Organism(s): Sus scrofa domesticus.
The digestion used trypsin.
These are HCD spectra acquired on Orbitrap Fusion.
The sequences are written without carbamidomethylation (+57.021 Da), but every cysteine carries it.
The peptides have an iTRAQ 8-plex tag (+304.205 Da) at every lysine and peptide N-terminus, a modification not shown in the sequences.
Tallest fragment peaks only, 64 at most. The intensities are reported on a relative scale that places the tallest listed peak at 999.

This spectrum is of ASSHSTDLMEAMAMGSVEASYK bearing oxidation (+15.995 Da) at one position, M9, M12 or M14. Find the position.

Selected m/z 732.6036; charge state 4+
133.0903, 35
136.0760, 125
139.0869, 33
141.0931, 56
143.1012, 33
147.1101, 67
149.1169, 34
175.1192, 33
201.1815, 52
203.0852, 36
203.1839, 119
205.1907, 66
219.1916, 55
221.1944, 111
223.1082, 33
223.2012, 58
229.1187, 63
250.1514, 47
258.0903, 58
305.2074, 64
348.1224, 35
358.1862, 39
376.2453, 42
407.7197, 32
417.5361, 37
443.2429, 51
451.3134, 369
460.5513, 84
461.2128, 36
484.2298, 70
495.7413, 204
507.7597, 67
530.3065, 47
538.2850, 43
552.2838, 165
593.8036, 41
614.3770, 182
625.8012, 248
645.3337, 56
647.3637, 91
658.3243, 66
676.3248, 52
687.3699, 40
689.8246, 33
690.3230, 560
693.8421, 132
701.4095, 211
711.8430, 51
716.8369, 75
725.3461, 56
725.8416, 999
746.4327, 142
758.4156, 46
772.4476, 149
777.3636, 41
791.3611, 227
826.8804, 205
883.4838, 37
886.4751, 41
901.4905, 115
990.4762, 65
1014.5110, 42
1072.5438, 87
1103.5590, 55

Assigned site M9: ASSHSTDLM(ox)EAMAMGSVEASYK. The ion evidence from b9++ at 625.8012, b10++ at 690.3230 and b11++ at 725.8416 matches a modified M9 and not a modification on M12. A modification at M9 accounts for b9++ at 625.8012, b10++ at 690.3230 and b11++ at 725.8416, whereas one at M14 does not.

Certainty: firm
Explained peaks:
* 136.0760 = imm(Y)
* 203.0852 = internal-AM
* 229.1187 = internal-DL
* 348.1224 = internal-M(ox)EA
* 376.2453 = b1
* 451.3134 = y1
* 495.7413 = b7++
* 552.2838 = b8++
* 614.3770 = y2
* 625.8012 = b9++
* 687.3699 = b4
* 690.3230 = b10++
* 701.4095 = y3
* 716.8369 = b11-H2O++
* 725.8416 = b11++
* 772.4476 = y4
* 791.3611 = b12++
* 826.8804 = b13++
* 883.4838 = y5-H2O
* 901.4905 = y5
* 990.4762 = b7
* 1103.5590 = b8